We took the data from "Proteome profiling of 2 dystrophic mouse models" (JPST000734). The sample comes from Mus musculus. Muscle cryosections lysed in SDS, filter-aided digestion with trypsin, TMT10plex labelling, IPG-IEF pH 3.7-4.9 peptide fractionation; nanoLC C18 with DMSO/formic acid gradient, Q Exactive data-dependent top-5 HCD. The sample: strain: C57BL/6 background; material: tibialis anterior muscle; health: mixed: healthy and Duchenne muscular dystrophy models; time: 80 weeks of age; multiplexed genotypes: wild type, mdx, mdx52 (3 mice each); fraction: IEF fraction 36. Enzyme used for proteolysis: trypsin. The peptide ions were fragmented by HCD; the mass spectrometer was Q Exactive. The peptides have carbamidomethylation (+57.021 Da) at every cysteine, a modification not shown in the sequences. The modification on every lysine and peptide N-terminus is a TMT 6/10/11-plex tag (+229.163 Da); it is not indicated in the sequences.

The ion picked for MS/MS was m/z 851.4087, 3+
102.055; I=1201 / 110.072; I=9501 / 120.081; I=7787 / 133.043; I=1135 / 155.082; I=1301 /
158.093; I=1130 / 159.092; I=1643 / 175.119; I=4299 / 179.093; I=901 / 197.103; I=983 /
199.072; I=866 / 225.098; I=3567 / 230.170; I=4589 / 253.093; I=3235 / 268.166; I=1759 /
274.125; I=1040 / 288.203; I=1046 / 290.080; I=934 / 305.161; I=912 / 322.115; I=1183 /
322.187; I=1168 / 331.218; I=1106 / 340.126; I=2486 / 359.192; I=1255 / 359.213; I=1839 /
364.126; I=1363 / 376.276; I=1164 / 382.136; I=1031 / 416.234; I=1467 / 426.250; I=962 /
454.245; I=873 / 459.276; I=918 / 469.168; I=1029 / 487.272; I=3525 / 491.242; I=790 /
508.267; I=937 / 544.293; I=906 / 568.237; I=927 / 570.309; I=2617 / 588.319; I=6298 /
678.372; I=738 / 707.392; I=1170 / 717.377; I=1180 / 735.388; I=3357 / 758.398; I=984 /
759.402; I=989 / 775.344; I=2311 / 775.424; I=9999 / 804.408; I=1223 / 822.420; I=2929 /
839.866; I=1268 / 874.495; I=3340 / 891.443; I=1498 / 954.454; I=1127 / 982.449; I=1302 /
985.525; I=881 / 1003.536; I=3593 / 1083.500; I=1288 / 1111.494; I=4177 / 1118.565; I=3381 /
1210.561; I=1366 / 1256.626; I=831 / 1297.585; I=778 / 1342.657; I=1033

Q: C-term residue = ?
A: R, arginine.

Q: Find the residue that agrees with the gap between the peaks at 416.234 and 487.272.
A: The distance between the peaks is 71.038, which fits the residue mass of alanine (A), 71.037.

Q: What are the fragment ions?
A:
m/z 775.424: y6
m/z 110.072: immonium H
m/z 120.081: immonium F
m/z 588.319: b4
m/z 230.170: intact tag
m/z 175.119: y1
m/z 1111.494: b8
m/z 1003.536: y8
m/z 225.098: int. SH
m/z 487.272: b3
m/z 1118.565: y9
m/z 735.388: b5
m/z 874.495: y7
m/z 253.093: int. HD
m/z 822.420: b6
m/z 570.309: b4-H2O
m/z 340.126: int. SHD
m/z 775.344: b12²⁺
m/z 359.213: b1
m/z 268.166: int. PGL
m/z 159.092: immonium W
m/z 416.234: b2
m/z 1210.561: b9
m/z 364.126: int. HDE-H2O
m/z 982.449: b7
m/z 155.082: int. PG
m/z 1083.500: a8
m/z 839.866: b13²⁺
m/z 804.408: b6-H2O
m/z 102.055: immonium E
m/z 322.115: int. SHD-H2O
m/z 717.377: b5-H2O
m/z 707.392: a5
m/z 322.187: y2
m/z 133.043: immonium C(cam)
m/z 158.093: y1-NH3
m/z 954.454: a7
m/z 331.218: a1
m/z 1342.657: y11
m/z 382.136: int. HDE
m/z 469.168: int. SHDE
m/z 758.398: y6-NH3
m/z 197.103: int. SH-CO
m/z 508.267: y3
m/z 290.080: int. CE
m/z 459.276: a3
m/z 305.161: y2-NH3
m/z 985.525: y8-H2O
m/z 454.245: int. PGLW
m/z 491.242: y3-NH3
m/z 1297.585: b10
m/z 678.372: y5

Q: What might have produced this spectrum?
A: EGATFSCEVSHDEVPGLWFR
Est. probability: 99%
Other contenders: none close

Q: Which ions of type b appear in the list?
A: b1, b2, b3, b4, b5, b6, b7, b8, b9, b10, b12 and b13.

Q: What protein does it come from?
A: non-specific serine/threonine protein kinase (Obscn, J9JIB2), residues 64 to 83.

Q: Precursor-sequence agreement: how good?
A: m/z calculated: 851.4074. Resulting error: +1.5 ppm.